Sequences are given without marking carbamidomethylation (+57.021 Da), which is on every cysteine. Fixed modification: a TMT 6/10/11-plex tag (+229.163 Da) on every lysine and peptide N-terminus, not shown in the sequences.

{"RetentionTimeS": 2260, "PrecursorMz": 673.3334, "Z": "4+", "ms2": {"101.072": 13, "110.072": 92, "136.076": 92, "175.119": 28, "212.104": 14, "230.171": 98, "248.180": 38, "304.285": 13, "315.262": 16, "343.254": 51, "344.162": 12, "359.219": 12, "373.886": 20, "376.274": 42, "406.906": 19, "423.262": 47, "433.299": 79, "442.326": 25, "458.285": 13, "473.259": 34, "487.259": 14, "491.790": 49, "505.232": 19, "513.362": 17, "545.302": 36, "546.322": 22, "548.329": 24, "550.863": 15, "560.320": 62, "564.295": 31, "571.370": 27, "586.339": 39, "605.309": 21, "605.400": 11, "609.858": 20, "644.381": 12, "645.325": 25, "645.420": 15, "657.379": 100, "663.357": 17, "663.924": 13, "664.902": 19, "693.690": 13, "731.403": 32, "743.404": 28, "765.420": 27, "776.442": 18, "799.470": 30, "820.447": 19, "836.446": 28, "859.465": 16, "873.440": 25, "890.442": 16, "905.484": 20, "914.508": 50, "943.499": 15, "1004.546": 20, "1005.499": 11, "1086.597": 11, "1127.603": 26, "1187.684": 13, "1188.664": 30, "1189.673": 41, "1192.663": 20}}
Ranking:
#1 NELAYQM[Oxidation]EQDHNLQSVLQER 99%
PTMs: oxidation on M7
Calculated monoisotopic mass: 2689.2969 Da
Precursor mass error: +2.8 ppm
Share of listed intensity explained: 33%
Protein match: ATP-dependent RNA helicase A (Dhx9, A0A8I6ABZ7)
Location: 369-388
Residues whose order the peaks leave open: N1-E2, Q6-H11, N12-L13, L17-E19
Fragment ions:
101.072 immonium Q
110.072 immonium H
136.076 immonium Y
175.119 y1
230.171 intact tag
473.259 b2
545.302 y4
586.339 b3
644.381 y5
657.379 b4
731.403 y6
820.447 b5
859.465 y7
1086.597 y9

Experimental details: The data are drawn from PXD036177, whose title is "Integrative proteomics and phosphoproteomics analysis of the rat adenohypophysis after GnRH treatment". Sample source (organism): Rattus norvegicus. Recorded for this sample: material: adenohypophysis; multiplexed conditions: negative control and GnRH (gonadorelin) treated. Digestion enzyme: trypsin. Precursors were fragmented using HCD; instrument: Q Exactive HF.